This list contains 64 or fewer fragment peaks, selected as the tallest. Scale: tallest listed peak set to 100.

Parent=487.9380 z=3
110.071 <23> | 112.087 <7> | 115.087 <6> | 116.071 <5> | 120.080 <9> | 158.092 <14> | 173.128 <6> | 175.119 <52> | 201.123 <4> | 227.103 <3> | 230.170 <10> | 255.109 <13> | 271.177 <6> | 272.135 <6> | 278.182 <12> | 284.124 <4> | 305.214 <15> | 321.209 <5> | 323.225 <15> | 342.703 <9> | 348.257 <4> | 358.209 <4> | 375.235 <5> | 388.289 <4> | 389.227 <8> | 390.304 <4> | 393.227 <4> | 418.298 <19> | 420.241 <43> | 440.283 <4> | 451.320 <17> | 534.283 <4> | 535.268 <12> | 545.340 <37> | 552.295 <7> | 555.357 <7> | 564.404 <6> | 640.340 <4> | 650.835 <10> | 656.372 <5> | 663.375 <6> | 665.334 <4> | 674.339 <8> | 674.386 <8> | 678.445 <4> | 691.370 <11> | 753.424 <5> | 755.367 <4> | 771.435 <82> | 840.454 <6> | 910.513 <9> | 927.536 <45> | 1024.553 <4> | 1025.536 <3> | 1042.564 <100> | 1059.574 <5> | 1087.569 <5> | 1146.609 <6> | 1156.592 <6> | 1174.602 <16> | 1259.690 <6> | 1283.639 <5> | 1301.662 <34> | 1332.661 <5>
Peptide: [TMTpro]-DDRPEGLSLR (99%)
Formula: C55[13C]7H105N17[15N]2O21
Mass error: +0.9 ppm
Share of listed intensity explained: 66%
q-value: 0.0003
Organism: Mus musculus
Order taken from the database: G6-L7
Assignments:
1042.56 → y9
771.44 → y7
175.12 → y1
927.54 → y8
420.24 → b1
545.34 → y5
1174.60 → b8
305.21 → tag ion
158.09 → y1-NH3
535.27 → b2
691.37 → b3
910.51 → y8-NH3
674.34 → b3-NH3
674.39 → y6
112.09 → imm(R-NH3)
272.14 → internal DR
173.13 → internal LS-CO
663.38 → a3
1156.59 → b8-H2O
271.18 → y2-NH3
1146.61 → a8
1087.57 → b7
375.24 → y3
1059.57 → a7
656.37 → y6-H2O
753.42 → y7-H2O
284.12 → internal PEG
201.12 → internal LS
1024.55 → y9-H2O
358.21 → y3-NH3
1025.54 → y9-NH3
227.10 → internal PE

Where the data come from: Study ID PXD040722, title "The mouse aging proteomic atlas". Derived from Mus musculus. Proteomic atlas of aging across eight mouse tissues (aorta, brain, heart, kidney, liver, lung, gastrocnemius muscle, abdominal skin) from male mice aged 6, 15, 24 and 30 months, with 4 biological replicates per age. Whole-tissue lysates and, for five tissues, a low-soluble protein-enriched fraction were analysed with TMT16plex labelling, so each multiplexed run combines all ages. Recorded for this sample: strain: C57BL/6J; genotype: wild type; mixed in run: ages 6, 15, 24 and 30 months. Digestion: trypsin. Source instrument: Orbitrap Fusion Lumos.